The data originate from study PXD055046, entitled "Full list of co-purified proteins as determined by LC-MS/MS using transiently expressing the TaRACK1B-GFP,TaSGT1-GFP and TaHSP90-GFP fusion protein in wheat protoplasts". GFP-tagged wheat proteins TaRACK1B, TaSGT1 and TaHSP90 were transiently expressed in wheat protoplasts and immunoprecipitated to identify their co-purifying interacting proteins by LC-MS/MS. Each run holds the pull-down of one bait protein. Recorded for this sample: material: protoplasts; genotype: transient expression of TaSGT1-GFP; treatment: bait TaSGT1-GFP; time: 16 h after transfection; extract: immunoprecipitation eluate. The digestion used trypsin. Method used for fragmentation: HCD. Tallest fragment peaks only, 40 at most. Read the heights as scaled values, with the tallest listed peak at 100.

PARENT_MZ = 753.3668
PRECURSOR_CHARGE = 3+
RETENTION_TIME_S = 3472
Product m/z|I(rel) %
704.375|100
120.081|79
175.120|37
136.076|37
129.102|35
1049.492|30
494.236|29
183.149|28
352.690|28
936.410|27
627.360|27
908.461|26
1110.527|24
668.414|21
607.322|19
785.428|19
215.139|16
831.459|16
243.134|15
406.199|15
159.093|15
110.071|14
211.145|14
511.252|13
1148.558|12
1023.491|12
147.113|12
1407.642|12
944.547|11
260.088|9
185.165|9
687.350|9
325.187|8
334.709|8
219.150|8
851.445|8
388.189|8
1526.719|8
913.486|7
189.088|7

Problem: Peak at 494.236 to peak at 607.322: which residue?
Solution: The peaks are 113.086 apart, matching leucine or isoleucine (L/I) with residue mass 113.084.

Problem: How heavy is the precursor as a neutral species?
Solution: 2257.079 Da = 3 × (m/z − 1.00728).

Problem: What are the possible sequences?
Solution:
1) GSEDVRYELVSDGFPLGFDR: 90%

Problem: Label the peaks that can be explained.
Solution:
120.081	immonium F
136.076	immonium Y
175.120	y1
183.149	internal-PL-28
211.145	internal-PL
215.139	internal-EL-28
243.134	internal-EL
260.088	internal-SDG
352.690	y6(2+)
388.189	internal-YEL-18
406.199	internal-YEL
494.236	y4
607.322	y5
687.350	y6-17
704.375	y6
851.445	y7
908.461	y8
936.410	b8
1023.491	y9
1049.492	b9
1110.527	y10
1148.558	b10
1407.642	b13

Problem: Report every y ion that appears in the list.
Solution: y1, y4, y5, y6, y7, y8, y9 and y10.